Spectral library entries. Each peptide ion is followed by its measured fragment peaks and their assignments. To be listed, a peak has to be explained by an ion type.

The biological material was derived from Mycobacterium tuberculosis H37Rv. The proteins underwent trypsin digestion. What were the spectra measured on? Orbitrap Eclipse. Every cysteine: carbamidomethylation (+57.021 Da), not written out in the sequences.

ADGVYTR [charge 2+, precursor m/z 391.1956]
<pre>
136.076 : 100% (immonium Y)
158.092 : 4% (y1-NH3)
159.076 : 4% (a2)
175.119 : 23% (y1)
187.071 : 4% (b2)
216.098 : 5% (a3)
244.094 : 3% (b3)
258.157 : 4% (y2-H2O)
439.231 : 13% (y3)
595.322 : 12% (y5)
710.346 : 4% (y6)
</pre>
Assignment confidence: 99%

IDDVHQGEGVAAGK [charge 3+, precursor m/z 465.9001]
<pre>
110.071 : 61% (immonium H)
129.101 : 38% (y1-H2O)
130.085 : 20% (y1-NH3)
147.112 : 25% (y1)
186.123 : 18% (y2-H2O)
187.108 : 10% (y2-NH3)
201.123 : 21% (a2)
204.133 : 59% (y2)
229.118 : 18% (b2)
275.171 : 55% (y3)
346.208 : 53% (y4)
352.162 : 14% (internal DVH)
477.244 : 100% (y10++)
502.298 : 29% (y6)
526.778 : 28% (y11++)
584.292 : 17% (y12++)
633.295 : 18% (y13-NH3++)
641.805 : 98% (y13++)
688.363 : 84% (y8)
798.415 : 11% (y9-H2O)
799.397 : 47% (y9-NH3)
816.423 : 46% (y9)
953.477 : 22% (y10)
</pre>
Assignment confidence: 99%